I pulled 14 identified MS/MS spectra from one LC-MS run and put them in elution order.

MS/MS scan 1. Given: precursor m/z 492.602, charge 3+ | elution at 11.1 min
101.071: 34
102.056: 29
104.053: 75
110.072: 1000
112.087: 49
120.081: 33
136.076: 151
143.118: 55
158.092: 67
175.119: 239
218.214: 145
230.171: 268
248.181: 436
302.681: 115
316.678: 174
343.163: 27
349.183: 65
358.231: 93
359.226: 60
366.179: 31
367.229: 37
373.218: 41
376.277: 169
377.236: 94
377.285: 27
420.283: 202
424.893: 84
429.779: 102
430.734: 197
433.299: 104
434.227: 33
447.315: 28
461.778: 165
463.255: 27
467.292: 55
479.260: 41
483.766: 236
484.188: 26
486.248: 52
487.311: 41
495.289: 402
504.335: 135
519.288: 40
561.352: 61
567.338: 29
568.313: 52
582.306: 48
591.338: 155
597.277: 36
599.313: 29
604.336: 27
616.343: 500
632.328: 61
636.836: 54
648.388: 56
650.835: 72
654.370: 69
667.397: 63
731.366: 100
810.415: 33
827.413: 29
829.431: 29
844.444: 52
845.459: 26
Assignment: [TMT6plex]-QHHLDPSSAVR
Match probability: 99%
Observed mass: 1474.784 Da | Order taken from the database: S7-V10
Peaks accounted for: 110.072 [immonium H], 616.343 [y6], 495.289 [b2], 230.171 [intact tag], 175.119 [y1], 430.734 [b5^2+], 316.678 [b3^2+], 731.366 [y7], 358.231 [b1], 158.092 [y1-NH3], 467.292 [a2], 844.444 [y8], 112.087 [immonium R-NH3], 479.260 [b6^2+], 373.218 [b4^2+], 519.288 [y5], 101.071 [immonium Q], 366.179 [internal HLD], 827.413 [y8-NH3], 599.313 [y6-NH3], 343.163 [internal PSSA]

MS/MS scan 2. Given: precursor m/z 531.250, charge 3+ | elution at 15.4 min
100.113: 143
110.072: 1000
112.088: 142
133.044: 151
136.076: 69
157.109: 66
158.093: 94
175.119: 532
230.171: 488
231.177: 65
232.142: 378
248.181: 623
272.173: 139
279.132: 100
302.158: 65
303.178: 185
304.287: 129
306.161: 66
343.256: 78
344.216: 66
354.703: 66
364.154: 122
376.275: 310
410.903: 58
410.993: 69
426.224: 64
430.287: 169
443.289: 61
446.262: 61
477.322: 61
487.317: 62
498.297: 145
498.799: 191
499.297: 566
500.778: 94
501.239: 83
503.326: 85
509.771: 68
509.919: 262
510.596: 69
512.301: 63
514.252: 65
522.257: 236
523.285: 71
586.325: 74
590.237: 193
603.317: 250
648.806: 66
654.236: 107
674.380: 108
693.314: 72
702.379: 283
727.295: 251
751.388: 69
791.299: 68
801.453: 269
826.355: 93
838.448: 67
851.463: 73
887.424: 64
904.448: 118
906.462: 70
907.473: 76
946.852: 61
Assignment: [TMT6plex]-NVC[Carbamidomethyl]VVHC[Carbamidomethyl]M[Oxidation]DGR
Match probability: 99%
Observed mass: 1590.728 Da | Order taken from the database: C7-D9
Peaks accounted for: 110.072 [immonium H], 175.119 [y1], 230.171 [intact tag], 232.142 [y2], 702.379 [b4], 801.453 [b5], 509.919 [parent-CH4SO^3+], 727.295 [y6-CH4SO], 603.317 [b3], 590.237 [y5-CH4SO], 133.044 [immonium C(cam)], 112.088 [immonium R-NH3], 654.236 [y5], 158.093 [y1-NH3], 791.299 [y6], 157.109 [y1-H2O], 344.216 [b1], 443.289 [b2]

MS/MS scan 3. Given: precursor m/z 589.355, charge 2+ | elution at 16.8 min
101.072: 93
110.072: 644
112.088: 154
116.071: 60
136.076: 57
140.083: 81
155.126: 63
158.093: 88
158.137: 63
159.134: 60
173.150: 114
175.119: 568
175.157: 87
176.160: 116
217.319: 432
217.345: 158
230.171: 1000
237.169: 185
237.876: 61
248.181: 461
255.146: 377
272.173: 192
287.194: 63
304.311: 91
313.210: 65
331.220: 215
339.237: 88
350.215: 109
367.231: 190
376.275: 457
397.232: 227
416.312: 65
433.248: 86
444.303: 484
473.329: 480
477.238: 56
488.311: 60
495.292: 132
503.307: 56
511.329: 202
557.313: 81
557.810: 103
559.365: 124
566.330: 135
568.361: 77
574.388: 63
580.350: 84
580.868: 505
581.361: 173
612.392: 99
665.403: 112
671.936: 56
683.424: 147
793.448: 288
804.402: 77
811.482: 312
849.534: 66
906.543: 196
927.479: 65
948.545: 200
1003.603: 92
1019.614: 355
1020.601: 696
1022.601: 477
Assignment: [TMT6plex]-HQAVQLPR
Match probability: 99%
Observed mass: 1176.695 Da | Order taken from the database: none
Peaks accounted for: 230.171 [intact tag], 110.072 [immonium H], 175.119 [y1], 255.146 [y2-NH3], 811.482 [y7], 793.448 [b5], 397.232 [b5^2+], 906.543 [b6], 272.173 [y2], 367.231 [b1], 112.088 [immonium R-NH3], 683.424 [y6], 566.330 [b3], 495.292 [b2], 665.403 [b4], 612.392 [y5], 101.072 [immonium Q], 1003.603 [b7], 158.093 [y1-NH3], 339.237 [a1], 580.350 [parent-H2O^2+]

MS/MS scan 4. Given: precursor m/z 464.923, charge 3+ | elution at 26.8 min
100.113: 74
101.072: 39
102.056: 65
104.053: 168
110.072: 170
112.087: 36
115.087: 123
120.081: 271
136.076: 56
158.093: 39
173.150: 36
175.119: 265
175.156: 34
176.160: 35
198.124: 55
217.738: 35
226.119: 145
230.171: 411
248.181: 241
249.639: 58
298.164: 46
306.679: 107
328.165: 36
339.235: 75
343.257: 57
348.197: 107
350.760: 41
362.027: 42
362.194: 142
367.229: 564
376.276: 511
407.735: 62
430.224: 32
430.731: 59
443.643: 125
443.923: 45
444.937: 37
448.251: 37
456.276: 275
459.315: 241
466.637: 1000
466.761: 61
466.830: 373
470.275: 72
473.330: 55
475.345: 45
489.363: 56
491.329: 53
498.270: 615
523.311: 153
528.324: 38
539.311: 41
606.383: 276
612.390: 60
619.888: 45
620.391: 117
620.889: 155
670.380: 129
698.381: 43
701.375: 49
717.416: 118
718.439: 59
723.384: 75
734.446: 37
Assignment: [TMT6plex]-HMPQFM[Oxidation]K[TMT6plex]
Match probability: 99%
Observed mass: 1391.747 Da | Order taken from the database: none
Peaks accounted for: 498.270 [b2], 367.229 [b1], 376.276 [y1], 230.171 [intact tag], 606.383 [y3-CH4SO], 120.081 [immonium F], 459.315 [y2-CH4SO], 110.072 [immonium H], 104.053 [immonium M], 523.311 [y2], 362.194 [b4^2+], 670.380 [y3], 339.235 [a1], 723.384 [b4], 470.275 [a2], 249.639 [b2^2+], 298.164 [b3^2+], 101.072 [immonium Q], 448.251 [y5^2+]

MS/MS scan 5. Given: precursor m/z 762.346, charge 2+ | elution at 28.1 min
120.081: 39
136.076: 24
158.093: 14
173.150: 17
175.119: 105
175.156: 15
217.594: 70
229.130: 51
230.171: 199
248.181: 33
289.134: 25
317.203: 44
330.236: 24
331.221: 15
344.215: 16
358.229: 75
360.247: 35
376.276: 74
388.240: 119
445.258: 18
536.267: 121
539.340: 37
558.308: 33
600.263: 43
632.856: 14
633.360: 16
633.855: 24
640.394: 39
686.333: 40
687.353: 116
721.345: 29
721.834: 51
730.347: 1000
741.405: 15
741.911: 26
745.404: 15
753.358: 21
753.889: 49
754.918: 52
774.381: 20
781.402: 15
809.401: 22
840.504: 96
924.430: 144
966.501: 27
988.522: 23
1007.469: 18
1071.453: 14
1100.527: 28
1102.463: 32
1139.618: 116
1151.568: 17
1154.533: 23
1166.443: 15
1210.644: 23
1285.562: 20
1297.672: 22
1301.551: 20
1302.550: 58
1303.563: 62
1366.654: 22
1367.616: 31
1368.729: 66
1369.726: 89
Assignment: [TMT6plex]-QSNSYDM[Oxidation]FMR
Match probability: 90%
Observed mass: 1522.677 Da | Order taken from the database: N3-Y5, F8-M9
Peaks accounted for: 730.347 [parent-CH4SO^2+], 230.171 [intact tag], 924.430 [b6], 536.267 [y4-CH4SO], 175.119 [y1], 358.229 [b1], 600.263 [y4], 120.081 [immonium F], 1102.463 [y9-CH4SO], 289.134 [y2-NH3], 330.236 [a1], 136.076 [immonium Y], 1154.533 [b8-CH4SO], 809.401 [b5], 1007.469 [b7-CH4SO], 445.258 [b2], 781.402 [a5], 1166.443 [y9], 1071.453 [b7], 158.093 [y1-NH3]

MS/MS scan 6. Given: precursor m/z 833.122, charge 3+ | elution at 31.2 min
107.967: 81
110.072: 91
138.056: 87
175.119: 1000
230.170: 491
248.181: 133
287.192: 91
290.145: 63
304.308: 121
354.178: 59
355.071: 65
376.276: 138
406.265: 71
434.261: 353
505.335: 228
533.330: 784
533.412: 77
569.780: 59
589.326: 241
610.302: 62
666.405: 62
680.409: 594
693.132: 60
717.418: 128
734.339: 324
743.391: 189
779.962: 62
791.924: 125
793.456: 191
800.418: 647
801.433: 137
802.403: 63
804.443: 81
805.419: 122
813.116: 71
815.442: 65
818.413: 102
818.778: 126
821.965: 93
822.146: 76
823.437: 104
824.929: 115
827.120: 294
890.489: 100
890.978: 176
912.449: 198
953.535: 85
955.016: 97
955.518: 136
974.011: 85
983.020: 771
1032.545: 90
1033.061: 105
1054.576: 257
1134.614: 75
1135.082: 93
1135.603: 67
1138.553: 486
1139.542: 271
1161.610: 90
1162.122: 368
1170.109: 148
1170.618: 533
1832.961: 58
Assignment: [TMT6plex]-GFVPSPTSK[TMT6plex]PEGHESLVDR
Match probability: 99%
Observed mass: 2496.344 Da | Order taken from the database: P4-S5, P6-T7, S8-K9, P10-E11, S15-V17
Peaks accounted for: 175.119 [y1], 533.330 [b3], 983.020 [y16^2+], 680.409 [b9^2+], 230.170 [intact tag], 1138.553 [y10], 1162.122 [b18^2+], 434.261 [b2], 827.120 [parent-H2O^3+], 589.326 [y5], 505.335 [a3], 912.449 [y8], 793.456 [b11^2+], 890.978 [y14^2+], 955.518 [b14^2+ isotope], 717.418 [b5], 791.924 [y12^2+], 890.489 [b13^2+], 955.016 [b14^2+], 821.965 [b12^2+], 110.072 [immonium H], 287.192 [b1], 1032.545 [y17^2+], 974.011 [y16-H2O^2+], 406.265 [a2], 290.145 [y2], 569.780 [y10^2+]

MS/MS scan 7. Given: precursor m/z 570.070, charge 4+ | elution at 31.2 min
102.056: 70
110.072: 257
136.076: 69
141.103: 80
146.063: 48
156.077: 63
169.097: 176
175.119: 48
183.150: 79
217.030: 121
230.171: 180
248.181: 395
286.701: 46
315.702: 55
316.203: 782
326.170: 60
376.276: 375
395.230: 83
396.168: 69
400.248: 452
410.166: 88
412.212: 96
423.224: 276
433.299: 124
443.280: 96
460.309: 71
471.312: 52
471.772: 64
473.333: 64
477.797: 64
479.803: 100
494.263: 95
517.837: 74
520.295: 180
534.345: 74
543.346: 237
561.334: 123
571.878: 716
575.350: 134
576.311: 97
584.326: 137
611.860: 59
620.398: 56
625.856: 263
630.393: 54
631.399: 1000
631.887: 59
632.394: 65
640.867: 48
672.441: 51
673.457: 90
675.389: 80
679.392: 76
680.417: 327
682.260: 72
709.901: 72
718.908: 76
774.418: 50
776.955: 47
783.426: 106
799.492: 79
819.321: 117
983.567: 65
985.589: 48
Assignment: [TMT6plex]-SPPDQSAVPNTPPSTPVK[TMT6plex]
Match probability: 90%
Observed mass: 2276.251 Da | Order taken from the database: S1-S6, A7-T11, P12-S14, P16-V17
Peaks accounted for: 376.276 [y1], 230.171 [intact tag], 673.457 [y4], 718.908 [y12^2+], 709.901 [y12-H2O^2+], 477.797 [y7^2+], 286.701 [y3^2+]

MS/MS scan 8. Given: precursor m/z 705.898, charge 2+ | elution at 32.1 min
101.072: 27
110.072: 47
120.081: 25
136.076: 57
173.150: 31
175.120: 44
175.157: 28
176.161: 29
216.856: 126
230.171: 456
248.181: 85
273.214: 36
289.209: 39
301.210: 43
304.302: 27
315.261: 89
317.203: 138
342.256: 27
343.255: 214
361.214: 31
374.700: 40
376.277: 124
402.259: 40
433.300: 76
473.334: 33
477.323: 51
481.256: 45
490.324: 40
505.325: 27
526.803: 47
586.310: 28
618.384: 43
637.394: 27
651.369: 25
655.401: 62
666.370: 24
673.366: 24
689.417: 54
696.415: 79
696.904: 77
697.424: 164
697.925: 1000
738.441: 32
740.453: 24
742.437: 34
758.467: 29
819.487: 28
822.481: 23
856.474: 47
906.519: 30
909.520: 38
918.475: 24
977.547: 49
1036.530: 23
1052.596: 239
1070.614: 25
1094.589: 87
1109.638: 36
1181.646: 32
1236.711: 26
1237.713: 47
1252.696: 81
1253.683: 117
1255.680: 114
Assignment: [TMT6plex]-SPMQTFNK[TMT6plex]
Match probability: 90%
Observed mass: 1409.781 Da | Order taken from the database: P2-Q4
Peaks accounted for: 230.171 [intact tag], 317.203 [b1], 376.277 [y1], 1094.589 [y7], 696.904 [parent-H2O^2+], 490.324 [y2], 289.209 [a1], 738.441 [y4], 361.214 [y4-NH3^2+], 101.072 [immonium Q], 637.394 [y3], 120.081 [immonium F], 673.366 [b4]

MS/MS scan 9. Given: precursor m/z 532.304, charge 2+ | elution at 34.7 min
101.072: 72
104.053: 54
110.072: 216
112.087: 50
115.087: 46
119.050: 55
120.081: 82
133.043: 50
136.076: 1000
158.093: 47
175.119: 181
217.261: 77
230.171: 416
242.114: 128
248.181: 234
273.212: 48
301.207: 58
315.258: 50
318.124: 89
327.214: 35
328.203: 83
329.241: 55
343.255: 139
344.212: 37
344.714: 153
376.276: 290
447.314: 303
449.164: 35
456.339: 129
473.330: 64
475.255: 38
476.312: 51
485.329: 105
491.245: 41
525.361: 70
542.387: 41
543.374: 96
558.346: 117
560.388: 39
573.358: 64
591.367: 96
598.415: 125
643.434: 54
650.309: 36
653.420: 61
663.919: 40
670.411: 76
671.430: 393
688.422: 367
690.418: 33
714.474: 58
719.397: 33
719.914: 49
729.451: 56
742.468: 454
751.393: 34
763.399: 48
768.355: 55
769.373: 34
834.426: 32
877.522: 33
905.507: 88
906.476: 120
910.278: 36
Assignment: [TMT6plex]-ALAIMC[Carbamidomethyl]R
Match probability: 90%
Observed mass: 1062.593 Da | Order taken from the database: none
Peaks accounted for: 230.171 [intact tag], 175.119 [y1], 598.415 [b4], 485.329 [b3], 318.124 [y2-NH3], 301.207 [b1], 729.451 [b5], 104.053 [immonium M], 112.087 [immonium R-NH3], 133.043 [immonium C(cam)], 273.212 [a1], 763.399 [y6], 158.093 [y1-NH3], 650.309 [y5], 449.164 [y3-NH3]

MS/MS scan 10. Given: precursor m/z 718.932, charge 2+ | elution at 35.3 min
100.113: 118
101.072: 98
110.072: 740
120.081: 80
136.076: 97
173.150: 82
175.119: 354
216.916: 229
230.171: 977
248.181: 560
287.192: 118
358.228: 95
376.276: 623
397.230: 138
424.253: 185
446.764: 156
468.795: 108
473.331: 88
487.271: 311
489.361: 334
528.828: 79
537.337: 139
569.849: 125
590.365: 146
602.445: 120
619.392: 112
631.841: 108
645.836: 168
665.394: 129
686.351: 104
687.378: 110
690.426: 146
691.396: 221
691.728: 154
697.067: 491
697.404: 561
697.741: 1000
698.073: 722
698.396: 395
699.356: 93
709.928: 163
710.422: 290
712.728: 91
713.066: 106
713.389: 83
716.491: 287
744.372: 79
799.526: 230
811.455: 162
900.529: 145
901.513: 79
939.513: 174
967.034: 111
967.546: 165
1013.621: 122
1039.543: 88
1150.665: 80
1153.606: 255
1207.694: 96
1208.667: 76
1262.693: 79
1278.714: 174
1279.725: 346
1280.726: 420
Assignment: [TMT6plex]-GHLQQVLSGLR
Match probability: 99%
Observed mass: 1435.849 Da | Order taken from the database: L7-L10
Peaks accounted for: 230.171 [intact tag], 110.072 [immonium H], 175.119 [y1], 710.422 [parent-NH3^2+], 424.253 [b2], 709.928 [parent-H2O^2+], 446.764 [b6^2+], 900.529 [y8], 537.337 [b3], 397.230 [b5^2+], 665.394 [b4], 1013.621 [y9], 287.192 [b1], 101.072 [immonium Q], 1150.665 [y10]
Apparently also in the isolation window: [TMT6plex]-QEPNLQVDHM[Oxidation]NLLK[TMT6plex], 3+, precursor 718.40. Ions: 376.276 [y1], 487.271 [b2], 489.361 [y2], 602.445 [y3], 716.491 [y4], 811.455 [b5], 939.513 [b6], 1153.606 [b8]

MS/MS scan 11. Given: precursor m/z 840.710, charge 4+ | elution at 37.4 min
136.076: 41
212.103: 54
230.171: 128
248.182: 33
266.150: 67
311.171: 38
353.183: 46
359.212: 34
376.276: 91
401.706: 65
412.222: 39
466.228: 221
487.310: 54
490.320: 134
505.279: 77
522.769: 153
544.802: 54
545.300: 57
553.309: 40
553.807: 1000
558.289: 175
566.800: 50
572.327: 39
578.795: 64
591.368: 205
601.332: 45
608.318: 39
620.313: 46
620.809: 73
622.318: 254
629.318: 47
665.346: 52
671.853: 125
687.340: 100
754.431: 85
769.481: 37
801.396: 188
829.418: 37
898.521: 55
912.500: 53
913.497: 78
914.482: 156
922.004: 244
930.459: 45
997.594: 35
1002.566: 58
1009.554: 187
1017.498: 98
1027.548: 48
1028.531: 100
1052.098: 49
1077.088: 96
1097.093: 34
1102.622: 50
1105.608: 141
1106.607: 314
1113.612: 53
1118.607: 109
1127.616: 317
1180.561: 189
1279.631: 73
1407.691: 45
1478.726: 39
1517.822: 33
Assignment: [TMT6plex]-EVNDNLNQTVEK[TMT6plex]PNVTPPASYTNK[TMT6plex]
Match probability: 99%
Observed mass: 3358.811 Da | Order taken from the database: V2-N3, D4-N5, E11-K12, P13-N14, A19-S20
Peaks accounted for: 553.807 [y8^2+], 1127.616 [b16^2+], 1106.607 [y8], 922.004 [b12^2+], 591.368 [y3], 801.396 [b5], 1009.554 [y7], 914.482 [b6], 490.320 [y2], 230.171 [intact tag], 1118.607 [b16-H2O^2+], 1028.531 [b7], 1077.088 [b15^2+], 376.276 [y1], 754.431 [y4], 913.497 [b12-NH3^2+], 505.279 [y7^2+], 266.150 [internal PPA], 1002.566 [y14^2+], 545.300 [y8-NH3^2+], 212.103 [internal PN], 487.310 [internal EK[TMT6plex]], 544.802 [y8-H2O^2+], 912.500 [y6], 1102.622 [y16^2+], 1052.098 [y15^2+], 1027.548 [b14^2+], 353.183 [internal PPAS], 136.076 [immonium Y], 572.327 [b3], 412.222 [internal PNVT], 311.171 [internal PNV], 359.212 [b1], 1517.822 [y12]

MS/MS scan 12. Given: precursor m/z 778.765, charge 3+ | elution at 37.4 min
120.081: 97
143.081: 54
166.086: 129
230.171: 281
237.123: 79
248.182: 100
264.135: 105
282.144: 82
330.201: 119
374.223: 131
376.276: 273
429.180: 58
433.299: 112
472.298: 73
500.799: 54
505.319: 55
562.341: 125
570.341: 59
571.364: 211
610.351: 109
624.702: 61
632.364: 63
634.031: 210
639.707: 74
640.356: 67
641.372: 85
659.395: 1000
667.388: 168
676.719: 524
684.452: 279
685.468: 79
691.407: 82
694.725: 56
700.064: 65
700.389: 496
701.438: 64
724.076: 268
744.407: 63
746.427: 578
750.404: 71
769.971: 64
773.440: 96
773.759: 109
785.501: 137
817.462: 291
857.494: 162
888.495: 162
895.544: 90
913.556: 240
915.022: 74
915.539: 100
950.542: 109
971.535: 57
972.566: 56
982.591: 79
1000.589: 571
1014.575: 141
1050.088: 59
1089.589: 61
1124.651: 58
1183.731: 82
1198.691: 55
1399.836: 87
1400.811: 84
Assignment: [TMT6plex]-EIVLTQSPTTM[Oxidation]AASPGEK[TMT6plex]
Match probability: 99%
Observed mass: 2333.273 Da | Order taken from the database: E1-I2, P8-T9, T10-M11
Peaks accounted for: 659.395 [y4], 746.427 [y5], 1000.589 [b7], 817.462 [y6], 230.171 [intact tag], 684.452 [b4], 376.276 [y1], 913.556 [b6], 571.364 [b3], 888.495 [y7], 785.501 [b5], 562.341 [y3], 330.201 [y4^2+], 895.544 [b6-H2O], 472.298 [b2], 971.535 [y8-CH4SO], 505.319 [y2], 1198.691 [b9], 143.081 [internal AA]
Apparently also in the isolation window: [TMT6plex]-GSPVSSLPAVGK[TMT6plex], 2+, precursor 778.98. Ions: 374.223 [b2], 433.299 [y2], 744.407 [b6], 857.494 [b7], 1124.651 [b10], 1183.731 [y10]

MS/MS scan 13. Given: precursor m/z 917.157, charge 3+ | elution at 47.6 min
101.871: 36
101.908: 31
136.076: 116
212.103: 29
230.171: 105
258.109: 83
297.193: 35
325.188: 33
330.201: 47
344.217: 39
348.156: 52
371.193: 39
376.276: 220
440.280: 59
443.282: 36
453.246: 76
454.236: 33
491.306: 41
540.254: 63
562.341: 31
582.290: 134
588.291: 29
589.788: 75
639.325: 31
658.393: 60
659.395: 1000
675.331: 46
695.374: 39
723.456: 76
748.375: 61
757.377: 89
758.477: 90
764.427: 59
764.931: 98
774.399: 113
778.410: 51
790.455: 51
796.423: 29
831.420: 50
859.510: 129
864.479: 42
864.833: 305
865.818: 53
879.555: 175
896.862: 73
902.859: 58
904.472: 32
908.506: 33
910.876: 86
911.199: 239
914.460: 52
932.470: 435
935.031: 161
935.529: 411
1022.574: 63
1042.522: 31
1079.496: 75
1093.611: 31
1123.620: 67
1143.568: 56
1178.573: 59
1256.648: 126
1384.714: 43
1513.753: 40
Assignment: [TMT6plex]-GDWSVGTPGGIQEITYTVPADK[TMT6plex]
Match probability: 99%
Observed mass: 2748.449 Da | Order taken from the database: G1-S4, P8-G10, T17-V18
Peaks accounted for: 659.395 [y4], 932.470 [b7], 376.276 [y1], 582.290 [internal PGGIQE], 859.510 [y6], 1256.648 [b11], 136.076 [immonium Y], 774.399 [b5], 230.171 [intact tag], 258.109 [internal QE], 453.246 [internal PGGIQ], 1123.620 [y8], 1022.574 [y7], 1143.568 [b10], 914.460 [b7-H2O], 831.420 [b6], 330.201 [y4^2+], 675.331 [b4], 1384.714 [b12], 491.306 [y2], 1513.753 [b13], 371.193 [internal IQE], 325.188 [internal PGGI], 904.472 [a7], 562.341 [y3], 212.103 [internal PGG]

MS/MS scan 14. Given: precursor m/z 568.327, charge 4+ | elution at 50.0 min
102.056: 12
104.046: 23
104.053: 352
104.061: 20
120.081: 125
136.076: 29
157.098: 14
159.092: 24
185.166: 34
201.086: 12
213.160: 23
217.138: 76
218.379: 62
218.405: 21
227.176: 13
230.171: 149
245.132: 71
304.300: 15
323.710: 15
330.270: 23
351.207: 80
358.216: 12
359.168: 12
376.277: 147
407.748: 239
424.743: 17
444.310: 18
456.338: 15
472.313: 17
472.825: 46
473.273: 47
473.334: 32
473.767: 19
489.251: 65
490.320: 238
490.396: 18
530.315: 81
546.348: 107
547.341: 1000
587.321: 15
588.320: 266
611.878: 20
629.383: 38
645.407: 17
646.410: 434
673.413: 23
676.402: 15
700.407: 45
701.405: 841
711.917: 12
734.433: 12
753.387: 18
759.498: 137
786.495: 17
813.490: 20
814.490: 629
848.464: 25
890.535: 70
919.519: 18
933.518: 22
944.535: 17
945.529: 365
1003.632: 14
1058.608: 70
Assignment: [TMT6plex]-EAASLFAEMFGGK[TMT6plex]PK[TMT6plex]
Match probability: 99%
Observed mass: 2269.279 Da | Order taken from the database: E1-S4, G12-K13
Peaks accounted for: 701.405 [b5], 104.053 [immonium M], 588.320 [b4], 230.171 [intact tag], 376.277 [y1], 120.081 [immonium F], 546.348 [y6^2+], 472.825 [y5^2+], 473.334 [y2], 848.464 [b6], 673.413 [a5], 611.878 [y7^2+], 444.310 [y4^2+], 919.519 [b7], 472.313 [internal GGK[TMT6plex]], 676.402 [y8^2+], 711.917 [y9^2+], 102.056 [immonium E]
Apparently also in the isolation window: [TMT6plex]-GSDVIIMLVGNK[TMT6plex], 3+, precursor 568.68. Ions: 489.251 [b3], 490.320 [y2], 547.341 [y3], 646.410 [y4], 759.498 [y5], 814.490 [b6], 890.535 [y6], 945.529 [b7]

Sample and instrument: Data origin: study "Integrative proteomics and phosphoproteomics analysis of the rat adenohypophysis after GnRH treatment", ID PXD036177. The sample was taken from Rattus norvegicus. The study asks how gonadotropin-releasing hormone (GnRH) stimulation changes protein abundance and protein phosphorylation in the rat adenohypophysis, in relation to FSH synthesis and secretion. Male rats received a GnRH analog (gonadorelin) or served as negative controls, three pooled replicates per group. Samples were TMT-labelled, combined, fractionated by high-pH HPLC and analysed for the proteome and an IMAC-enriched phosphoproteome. Sample conditions: material: adenohypophysis; multiplexed conditions: negative control and GnRH (gonadorelin) treated. Proteins were digested with trypsin. MS2 spectra: HCD, acquired on Q Exactive HF.